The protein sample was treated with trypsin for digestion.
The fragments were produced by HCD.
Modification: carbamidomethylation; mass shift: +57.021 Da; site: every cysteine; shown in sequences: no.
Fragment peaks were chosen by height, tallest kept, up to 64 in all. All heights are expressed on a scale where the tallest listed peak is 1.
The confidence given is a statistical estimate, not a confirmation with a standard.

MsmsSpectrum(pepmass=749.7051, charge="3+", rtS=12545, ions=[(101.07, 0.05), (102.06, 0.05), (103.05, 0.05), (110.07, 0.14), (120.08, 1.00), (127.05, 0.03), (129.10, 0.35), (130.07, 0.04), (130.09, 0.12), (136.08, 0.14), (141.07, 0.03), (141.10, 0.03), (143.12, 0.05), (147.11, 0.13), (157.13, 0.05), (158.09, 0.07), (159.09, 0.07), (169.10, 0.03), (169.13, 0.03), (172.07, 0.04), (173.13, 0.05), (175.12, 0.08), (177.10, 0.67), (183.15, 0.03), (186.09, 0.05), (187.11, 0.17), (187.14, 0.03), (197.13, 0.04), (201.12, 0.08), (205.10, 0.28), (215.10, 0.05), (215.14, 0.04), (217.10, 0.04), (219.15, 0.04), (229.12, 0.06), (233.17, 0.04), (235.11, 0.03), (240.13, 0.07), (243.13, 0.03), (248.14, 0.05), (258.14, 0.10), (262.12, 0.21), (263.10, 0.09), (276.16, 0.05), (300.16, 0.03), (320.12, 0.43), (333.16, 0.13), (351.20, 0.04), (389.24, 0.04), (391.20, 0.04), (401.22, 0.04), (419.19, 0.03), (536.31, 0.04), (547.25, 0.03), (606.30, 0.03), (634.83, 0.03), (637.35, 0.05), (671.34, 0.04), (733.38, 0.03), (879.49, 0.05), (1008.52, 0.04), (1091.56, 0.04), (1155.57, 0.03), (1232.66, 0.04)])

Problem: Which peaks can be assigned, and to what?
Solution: {"147.11": "y1 +K", "276.16": "y2 +E", "389.24": "y3 +L", "536.31": "y4 +F", "637.35": "y5 +T", "879.49": "y7 +NK", "1155.57": "y9 +M[Oxidation]E", "634.83": "y10^2+ +L", "205.10": "b2 +GF", "320.12": "b3 +D", "419.19": "b4 +V", "129.10": "y1-18", "130.09": "y1-17", "258.14": "y2-18", "177.10": "a2", "391.20": "a4", "158.09": "internal NA-28", "186.09": "internal NA", "187.11": "internal DV-28", "201.12": "internal LD-28", "215.10": "internal DV", "215.14": "internal LE-28", "229.12": "internal LD", "235.11": "internal FD-28", "243.13": "internal LE", "262.12": "internal FN", "263.10": "internal FD", "300.16": "internal ALD", "333.16": "internal FNA", "102.06": "E immonium", "120.08": "F immonium"}

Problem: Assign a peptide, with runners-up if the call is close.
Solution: GFDVFNALDLM[Oxidation]ENKTFLEK 99%

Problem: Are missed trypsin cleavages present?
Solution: n = 1; after K14.